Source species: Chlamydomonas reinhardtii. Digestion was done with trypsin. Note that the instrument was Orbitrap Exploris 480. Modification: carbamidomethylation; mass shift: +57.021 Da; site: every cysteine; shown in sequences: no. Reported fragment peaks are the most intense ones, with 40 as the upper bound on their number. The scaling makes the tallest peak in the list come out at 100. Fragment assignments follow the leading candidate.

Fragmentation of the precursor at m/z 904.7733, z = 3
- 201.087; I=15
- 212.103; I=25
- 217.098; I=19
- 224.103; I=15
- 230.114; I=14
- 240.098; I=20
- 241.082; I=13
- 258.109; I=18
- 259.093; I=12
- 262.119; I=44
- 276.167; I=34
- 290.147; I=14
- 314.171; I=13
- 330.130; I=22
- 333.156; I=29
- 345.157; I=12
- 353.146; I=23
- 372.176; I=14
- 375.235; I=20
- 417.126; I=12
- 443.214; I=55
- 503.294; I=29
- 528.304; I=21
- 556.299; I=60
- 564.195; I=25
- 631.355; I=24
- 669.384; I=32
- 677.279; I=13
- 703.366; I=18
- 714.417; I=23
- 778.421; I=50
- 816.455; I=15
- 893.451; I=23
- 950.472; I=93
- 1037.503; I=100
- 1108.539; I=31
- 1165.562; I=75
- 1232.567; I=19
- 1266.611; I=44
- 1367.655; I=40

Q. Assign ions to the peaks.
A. internal AE at 201.09 | internal TGA-18 at 212.10 | internal TGA at 230.11 | internal EE-18 at 241.08 | internal EE at 259.09 | y(2) at 276.17 | b(3) at 314.17 | internal AEE at 330.13 | internal EEL at 372.18 | y(3) at 375.24 | internal GEDD at 417.13 | b(4) at 443.21 | y(4) at 503.29 | a(5) at 528.30 | b(5) at 556.30 | y(5) at 631.36 | b(6) at 669.38 | y(6) at 778.42 | b(7) at 816.46 | y(7) at 893.45 | y(8) at 950.47 | y(9) at 1037.50 | y(10) at 1108.54 | y(11) at 1165.56 | b(11) at 1232.57 | y(12) at 1266.61 | y(13) at 1367.66

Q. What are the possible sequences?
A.
* IAEELIFGEDDITTGASGDFQQVTR, near certain

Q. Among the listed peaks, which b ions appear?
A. b3, b4, b5, b6, b7 and b11.